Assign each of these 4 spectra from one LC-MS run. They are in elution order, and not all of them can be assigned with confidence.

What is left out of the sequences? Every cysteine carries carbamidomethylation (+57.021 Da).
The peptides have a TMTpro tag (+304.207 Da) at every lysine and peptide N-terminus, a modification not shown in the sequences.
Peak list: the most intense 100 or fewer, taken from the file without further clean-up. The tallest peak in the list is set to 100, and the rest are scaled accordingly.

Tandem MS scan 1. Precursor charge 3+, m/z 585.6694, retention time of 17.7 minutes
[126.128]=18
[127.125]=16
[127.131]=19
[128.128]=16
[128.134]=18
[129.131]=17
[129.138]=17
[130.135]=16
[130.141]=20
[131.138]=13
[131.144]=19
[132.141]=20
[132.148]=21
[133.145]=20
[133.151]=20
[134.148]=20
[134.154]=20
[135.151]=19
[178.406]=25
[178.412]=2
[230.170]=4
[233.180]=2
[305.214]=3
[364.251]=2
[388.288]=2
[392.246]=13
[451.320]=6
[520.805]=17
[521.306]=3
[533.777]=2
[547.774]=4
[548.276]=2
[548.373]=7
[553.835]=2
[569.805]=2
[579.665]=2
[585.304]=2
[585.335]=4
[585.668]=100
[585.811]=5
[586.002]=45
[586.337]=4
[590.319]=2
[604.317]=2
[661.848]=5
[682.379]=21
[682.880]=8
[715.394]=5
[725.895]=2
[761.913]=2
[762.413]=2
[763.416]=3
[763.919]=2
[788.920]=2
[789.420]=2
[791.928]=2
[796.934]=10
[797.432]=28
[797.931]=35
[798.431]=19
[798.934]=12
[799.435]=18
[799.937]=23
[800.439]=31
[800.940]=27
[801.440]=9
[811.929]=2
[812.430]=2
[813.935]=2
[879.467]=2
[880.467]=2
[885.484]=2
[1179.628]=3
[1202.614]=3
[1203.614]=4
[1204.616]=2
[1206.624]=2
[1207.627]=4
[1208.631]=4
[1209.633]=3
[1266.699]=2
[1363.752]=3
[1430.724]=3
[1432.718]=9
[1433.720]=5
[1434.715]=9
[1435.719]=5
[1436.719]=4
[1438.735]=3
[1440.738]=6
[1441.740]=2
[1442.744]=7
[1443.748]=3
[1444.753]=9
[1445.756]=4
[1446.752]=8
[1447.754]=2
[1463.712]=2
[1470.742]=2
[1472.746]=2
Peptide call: no reliable match

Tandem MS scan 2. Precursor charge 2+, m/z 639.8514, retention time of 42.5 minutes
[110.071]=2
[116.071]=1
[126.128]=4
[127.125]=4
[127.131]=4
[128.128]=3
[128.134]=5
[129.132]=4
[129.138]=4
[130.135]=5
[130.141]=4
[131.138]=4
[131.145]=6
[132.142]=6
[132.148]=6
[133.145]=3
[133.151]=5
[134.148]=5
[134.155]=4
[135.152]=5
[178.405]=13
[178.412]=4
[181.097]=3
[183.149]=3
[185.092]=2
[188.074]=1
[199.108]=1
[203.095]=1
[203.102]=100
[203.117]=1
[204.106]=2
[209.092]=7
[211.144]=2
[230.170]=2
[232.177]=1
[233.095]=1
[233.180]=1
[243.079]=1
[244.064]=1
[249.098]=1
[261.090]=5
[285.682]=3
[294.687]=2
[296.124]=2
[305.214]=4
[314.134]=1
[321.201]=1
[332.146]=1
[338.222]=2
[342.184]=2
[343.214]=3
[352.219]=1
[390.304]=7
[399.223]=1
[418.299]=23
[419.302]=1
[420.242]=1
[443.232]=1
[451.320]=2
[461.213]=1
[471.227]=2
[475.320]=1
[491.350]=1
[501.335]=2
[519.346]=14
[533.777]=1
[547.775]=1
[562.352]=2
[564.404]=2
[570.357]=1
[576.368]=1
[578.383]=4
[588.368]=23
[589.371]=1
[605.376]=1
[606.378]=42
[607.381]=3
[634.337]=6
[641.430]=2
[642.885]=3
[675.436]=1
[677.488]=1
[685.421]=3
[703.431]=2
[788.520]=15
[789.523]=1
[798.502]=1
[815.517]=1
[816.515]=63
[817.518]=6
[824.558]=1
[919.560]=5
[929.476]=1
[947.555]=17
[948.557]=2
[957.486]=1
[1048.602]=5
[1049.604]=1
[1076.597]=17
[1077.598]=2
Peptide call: ITSPLMEPS (prob. 0.99)
Ion assignments: reporter (126.13), reporter (127.13), reporter (127.13), reporter (128.13), reporter (128.13), reporter (129.13), reporter (129.14), reporter (130.14), reporter (130.14), reporter (131.14), reporter (131.15), reporter (132.14), reporter (132.15), reporter (133.15), reporter (133.15), reporter (134.15), reporter (134.16), reporter (135.15), int(PL-CO) (183.15), y2-H2O (185.09), y2 (203.10), y2 13C (204.11), int(PL) (211.14), int(ME-CO) (233.10), int(ME-H2O) (243.08), int(ME) (261.09), tag ion (305.21), y3-H2O (314.13), y3 (332.15), int(PLM) (342.18), a1 (390.30), int(TSPL) (399.22), b1 (418.30), b1 13C (419.30), int(PLME) (471.23), a2 (491.35), b2-H2O (501.34), b2 (519.35), a3 (578.38), b3-H2O (588.37), b3-H2O 13C (589.37), b3 (606.38), b3 13C (607.38), a4 (675.44), b4-H2O (685.42), b4 (703.43), a5 (788.52), a5 13C (789.52), b5-H2O (798.50), b5 (816.52), b5 13C (817.52), a6 (919.56), b6 (947.56), b6 13C (948.56), a7 (1048.60), a7 13C (1049.60), b7 (1076.60), b7 13C (1077.60)

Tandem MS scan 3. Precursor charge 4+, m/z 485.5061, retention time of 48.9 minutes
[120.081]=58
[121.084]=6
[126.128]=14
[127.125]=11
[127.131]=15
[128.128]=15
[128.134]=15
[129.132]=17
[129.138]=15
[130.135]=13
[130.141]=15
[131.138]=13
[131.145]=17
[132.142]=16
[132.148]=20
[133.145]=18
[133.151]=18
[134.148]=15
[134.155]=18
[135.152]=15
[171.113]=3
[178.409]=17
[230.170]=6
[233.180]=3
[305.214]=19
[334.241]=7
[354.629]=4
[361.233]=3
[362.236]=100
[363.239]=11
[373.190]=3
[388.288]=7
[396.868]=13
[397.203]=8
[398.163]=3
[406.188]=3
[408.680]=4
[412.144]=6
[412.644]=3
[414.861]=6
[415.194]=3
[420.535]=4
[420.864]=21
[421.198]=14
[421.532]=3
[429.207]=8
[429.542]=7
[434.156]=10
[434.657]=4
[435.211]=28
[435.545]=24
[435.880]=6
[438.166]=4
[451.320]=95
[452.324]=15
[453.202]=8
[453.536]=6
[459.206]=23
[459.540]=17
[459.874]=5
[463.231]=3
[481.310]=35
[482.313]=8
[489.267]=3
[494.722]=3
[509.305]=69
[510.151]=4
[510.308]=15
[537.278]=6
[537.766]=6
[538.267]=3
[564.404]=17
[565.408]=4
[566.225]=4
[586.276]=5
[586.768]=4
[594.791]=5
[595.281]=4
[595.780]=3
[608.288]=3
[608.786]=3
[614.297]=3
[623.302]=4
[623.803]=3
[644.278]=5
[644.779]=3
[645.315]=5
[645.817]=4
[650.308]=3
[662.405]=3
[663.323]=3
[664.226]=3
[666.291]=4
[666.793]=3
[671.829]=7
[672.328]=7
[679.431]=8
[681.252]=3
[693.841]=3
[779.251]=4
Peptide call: GFPTDATLDDIK + a calcium ion in place of two protons (+37.947 Da) (site open) (prob. 0.90)
Ion assignments: immonium F (120.08), immonium F 13C (121.08), reporter (126.13), reporter (127.13), reporter (127.13), reporter (128.13), reporter (128.13), reporter (129.13), reporter (129.14), reporter (130.14), reporter (130.14), reporter (131.14), reporter (131.15), reporter (132.14), reporter (132.15), reporter (133.15), reporter (133.15), reporter (134.15), reporter (134.16), reporter (135.15), tag ion (305.21), a1 (334.24), b1 (362.24), b1 13C (363.24), y1 (451.32), y1 13C (452.32), a2 (481.31), a2 13C (482.31), b2 (509.31), b2 13C (510.31), y2 (564.40), y2 13C (565.41), y8-NH3++ (608.29), y8-NH3++ 13C (608.79), y3-NH3 (662.41), y3 (679.43)

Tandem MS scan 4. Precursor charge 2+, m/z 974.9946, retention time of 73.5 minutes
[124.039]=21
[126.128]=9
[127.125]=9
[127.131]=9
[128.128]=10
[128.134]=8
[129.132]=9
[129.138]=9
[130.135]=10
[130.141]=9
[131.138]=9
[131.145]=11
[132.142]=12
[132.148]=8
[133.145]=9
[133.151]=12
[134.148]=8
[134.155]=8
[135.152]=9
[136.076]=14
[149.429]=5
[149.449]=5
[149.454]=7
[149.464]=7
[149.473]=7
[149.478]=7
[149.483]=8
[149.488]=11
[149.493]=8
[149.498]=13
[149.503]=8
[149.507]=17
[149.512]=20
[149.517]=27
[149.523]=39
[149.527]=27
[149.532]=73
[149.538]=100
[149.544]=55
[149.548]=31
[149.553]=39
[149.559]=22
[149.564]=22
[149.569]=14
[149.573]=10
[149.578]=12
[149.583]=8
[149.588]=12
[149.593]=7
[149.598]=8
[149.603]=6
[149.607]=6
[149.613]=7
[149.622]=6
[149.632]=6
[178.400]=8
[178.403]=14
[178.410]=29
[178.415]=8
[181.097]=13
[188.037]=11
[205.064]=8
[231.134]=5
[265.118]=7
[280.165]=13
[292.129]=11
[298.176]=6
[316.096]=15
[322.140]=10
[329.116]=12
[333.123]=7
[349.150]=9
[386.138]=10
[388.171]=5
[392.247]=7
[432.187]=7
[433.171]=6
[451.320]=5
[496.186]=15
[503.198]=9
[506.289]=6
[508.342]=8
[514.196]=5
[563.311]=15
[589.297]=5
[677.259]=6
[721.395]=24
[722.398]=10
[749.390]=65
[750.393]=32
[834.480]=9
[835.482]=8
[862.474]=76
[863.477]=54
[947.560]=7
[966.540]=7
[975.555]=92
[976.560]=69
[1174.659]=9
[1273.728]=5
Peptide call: SNGWILPTVYQGM[+15.9949]Y (prob. 0.99)
Ion assignments: reporter (126.13), reporter (127.13), reporter (127.13), reporter (128.13), reporter (128.13), reporter (129.13), reporter (129.14), reporter (130.14), reporter (130.14), reporter (131.14), reporter (131.15), reporter (132.14), reporter (132.15), reporter (133.15), reporter (133.15), reporter (134.15), reporter (134.16), reporter (135.15), immonium Y (136.08), y2-CH4SO (265.12), y3-CH4SO (322.14), y2 (329.12), y3 (386.14), b1 (392.25), y4-H2O (496.19), b2 (506.29), y4 (514.20), b3 (563.31), y5 (677.26), a4 (721.40), a4 13C (722.40), b4 (749.39), b4 13C (750.39), a5 (834.48), a5 13C (835.48), b5 (862.47), b5 13C (863.48)

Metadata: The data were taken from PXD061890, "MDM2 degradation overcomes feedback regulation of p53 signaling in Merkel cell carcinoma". Taxonomy: Homo sapiens. Cells lysed in 8 M urea/EPPS, reduced (TCEP), alkylated (iodoacetamide), methanol-chloroform precipitated, trypsin digested, TMT labelled and fractionated; analysed on Orbitrap Fusion Lumos. Enzyme used for proteolysis: trypsin. These are HCD spectra acquired on Orbitrap Fusion Lumos.